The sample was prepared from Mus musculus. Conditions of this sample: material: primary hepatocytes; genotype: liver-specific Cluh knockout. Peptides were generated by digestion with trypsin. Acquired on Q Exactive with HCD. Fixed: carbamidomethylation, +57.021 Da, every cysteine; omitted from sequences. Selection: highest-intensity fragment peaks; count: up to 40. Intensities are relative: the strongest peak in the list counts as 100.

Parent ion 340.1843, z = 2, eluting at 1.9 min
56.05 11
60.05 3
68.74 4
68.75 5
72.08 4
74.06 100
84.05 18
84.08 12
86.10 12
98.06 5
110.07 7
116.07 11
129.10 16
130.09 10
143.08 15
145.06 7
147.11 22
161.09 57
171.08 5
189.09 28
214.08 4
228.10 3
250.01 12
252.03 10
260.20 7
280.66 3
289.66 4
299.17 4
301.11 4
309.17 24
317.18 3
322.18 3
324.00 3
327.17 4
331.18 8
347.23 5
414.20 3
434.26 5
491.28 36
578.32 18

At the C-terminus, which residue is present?
K, that is, lysine.

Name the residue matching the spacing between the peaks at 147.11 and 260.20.
The gap is 113.09, which matches leucine or isoleucine (L/I), residue mass 113.08.

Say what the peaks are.
147.11: y1; 260.20: y2; 347.23: y3; 434.26: y4; 491.28: y5; 578.32: y6; 289.66: y6^2+; 189.09: b2; 129.10: y1-H2O; 130.09: y1-NH3; 280.66: y6-H2O^2+; 171.08: b2-H2O; 228.10: b3-H2O; 74.06: a1; 161.09: a2; 331.18: prec-H2O^2+; 145.06: int SG; 60.05: Imm-S; 84.08: Imm-K-NH3; 86.10: Imm-L/I

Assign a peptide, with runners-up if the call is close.
* TSGSSIK (confidence 99%)

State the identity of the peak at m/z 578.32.
The annotation at m/z 578.32 is y6, which stands for the last 6 residues (SGSSIK), charge 1+.

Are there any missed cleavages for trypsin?
No missed cleavages.

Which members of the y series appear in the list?
y1, y2, y3, y4, y5 and y6.